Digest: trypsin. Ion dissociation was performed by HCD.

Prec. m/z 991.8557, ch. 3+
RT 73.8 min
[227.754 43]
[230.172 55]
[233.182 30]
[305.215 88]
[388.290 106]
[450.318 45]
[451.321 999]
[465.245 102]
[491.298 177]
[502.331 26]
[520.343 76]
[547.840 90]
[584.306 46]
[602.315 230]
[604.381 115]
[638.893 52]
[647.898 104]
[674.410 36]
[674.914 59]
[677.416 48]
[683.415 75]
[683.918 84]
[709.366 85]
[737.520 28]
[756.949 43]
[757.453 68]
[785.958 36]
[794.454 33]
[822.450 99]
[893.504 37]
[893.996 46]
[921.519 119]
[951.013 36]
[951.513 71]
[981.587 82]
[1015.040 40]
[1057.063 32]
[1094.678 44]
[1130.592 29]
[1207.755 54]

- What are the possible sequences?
  (+304.21)-K(+304.21)EDLISAFGTDDQTEIC(+47.98)K(+304.21)
Conf.: good, 90%

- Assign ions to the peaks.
  451.321: y1
602.315: y2
491.298: b3^2
604.381: b5^2
647.898: b6^2
547.840: b4^2
305.215: tag ion
683.918: b7^2 13C
981.587: b3
683.415: b7^2
951.513: b12^2 13C
757.453: b8^2 13C
674.914: b7-18^2 13C
1207.755: b5
638.893: b6-18^2
584.306: y2-18
1094.678: b4
756.949: b8^2
1015.040: b13^2
893.504: b11^2
951.013: b12^2
674.410: b7-18^2
1057.063: b14-17^2
737.520: b1

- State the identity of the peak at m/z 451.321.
  The signal at m/z 451.321 is annotated y1: the last residue (K), charge 1+.

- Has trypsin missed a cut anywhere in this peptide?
  Number missed: 1, directly after K1.